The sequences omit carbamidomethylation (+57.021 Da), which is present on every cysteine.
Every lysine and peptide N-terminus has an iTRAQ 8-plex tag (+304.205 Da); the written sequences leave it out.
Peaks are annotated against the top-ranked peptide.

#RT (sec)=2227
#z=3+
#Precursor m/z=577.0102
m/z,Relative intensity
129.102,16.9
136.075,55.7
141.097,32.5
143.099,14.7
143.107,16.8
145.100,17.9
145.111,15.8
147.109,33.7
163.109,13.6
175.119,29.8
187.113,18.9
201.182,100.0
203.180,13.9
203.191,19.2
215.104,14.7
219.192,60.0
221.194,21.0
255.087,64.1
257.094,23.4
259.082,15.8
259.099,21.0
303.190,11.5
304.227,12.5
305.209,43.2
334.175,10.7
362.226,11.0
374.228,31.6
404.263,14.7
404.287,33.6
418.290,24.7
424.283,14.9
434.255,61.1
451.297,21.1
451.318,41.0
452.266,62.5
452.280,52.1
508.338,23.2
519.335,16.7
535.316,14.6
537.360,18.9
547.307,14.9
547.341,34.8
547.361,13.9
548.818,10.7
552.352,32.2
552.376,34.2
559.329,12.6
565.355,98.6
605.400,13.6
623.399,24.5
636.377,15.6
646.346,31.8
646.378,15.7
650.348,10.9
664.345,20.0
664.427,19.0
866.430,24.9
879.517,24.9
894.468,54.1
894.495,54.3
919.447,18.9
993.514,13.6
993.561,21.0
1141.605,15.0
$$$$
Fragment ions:
y1+ +K 451.32
y2+ +T 552.38
y3+ +A 623.40
b1+ +F 452.28
b2+ +L 565.36
b3+ +V 664.43
b5+ +DD 894.50
b6+ +V 993.56
y3-H2O+ 605.40
b2-H2O+ 547.36
a1+ 424.28
a2+ 537.36
Peptide matches:
1. FLVDDVLATK: high
Chemical formula: C66[13C]14H133N17[15N]2O22
Monoisotopic mass: 1728.0283 Da
Share of listed intensity explained: 23%
Bonds covered: 8 of 9
Organism: Arachis hypogaea
Observed mass: 1728.009 Da
Order not shown by the fragments: none

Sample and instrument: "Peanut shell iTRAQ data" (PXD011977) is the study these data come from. The sample originates from Arachis hypogaea. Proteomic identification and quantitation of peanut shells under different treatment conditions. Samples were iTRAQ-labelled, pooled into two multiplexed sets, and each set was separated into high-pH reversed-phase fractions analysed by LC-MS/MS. Sample details: run type: fraction series; material: shell; extract: high-pH reversed-phase peptide fraction; itraq channels: mixed treatment conditions. The proteins had been digested by trypsin. The mass spectrometer used for acquisition was TripleTOF 5600.